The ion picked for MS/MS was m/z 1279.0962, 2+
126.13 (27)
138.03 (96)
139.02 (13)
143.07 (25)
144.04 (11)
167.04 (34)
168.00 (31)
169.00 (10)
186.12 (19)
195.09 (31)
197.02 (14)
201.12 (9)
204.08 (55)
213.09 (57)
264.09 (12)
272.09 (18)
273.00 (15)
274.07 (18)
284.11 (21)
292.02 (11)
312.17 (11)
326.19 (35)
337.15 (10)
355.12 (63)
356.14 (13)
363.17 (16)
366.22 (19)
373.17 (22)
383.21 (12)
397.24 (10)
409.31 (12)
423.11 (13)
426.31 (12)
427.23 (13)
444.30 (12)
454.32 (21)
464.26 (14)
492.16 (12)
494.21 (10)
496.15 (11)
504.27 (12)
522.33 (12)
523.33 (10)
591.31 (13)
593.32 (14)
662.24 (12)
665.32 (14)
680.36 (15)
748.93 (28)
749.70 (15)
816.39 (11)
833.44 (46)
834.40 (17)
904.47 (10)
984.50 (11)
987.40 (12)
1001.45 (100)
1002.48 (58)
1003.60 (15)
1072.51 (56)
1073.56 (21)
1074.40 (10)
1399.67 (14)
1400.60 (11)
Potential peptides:
1) AAETVPDLPS[Phospho]PPTEAPAPASNTSTR [good]
Modifications: phosphorylation on S10
Monoisotopic mass: 2556.1745 Da
Explained intensity: 41%
Bond coverage: 12 of 24
Order not shown by the fragments: V5-S10, P12-E14, P18-A19, S20-N21, S23-R25
What each peak is: 143.07 (b2) | 272.09 (b3) | 355.12 (b4-H2O) | 356.14 (b4-H2O iso1) | 363.17 (y3) | 373.17 (b4) | 444.30 (a5) | 464.26 (y4) | 665.32 (y6) | 748.93 (y15²⁺) | 816.39 (y8-NH3) | 833.44 (y8) | 834.40 (y8 iso1) | 904.47 (y9) | 984.50 (y10-NH3) | 1001.45 (y10) | 1002.48 (y10 iso1) | 1072.51 (y11) | 1073.56 (y11 iso1) | 1399.67 (y14) | 1400.60 (y14 iso1)

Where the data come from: organism=Mus musculus. Measured on Orbitrap Fusion Lumos. Expect fragment mass errors of up to 0.5 m/z.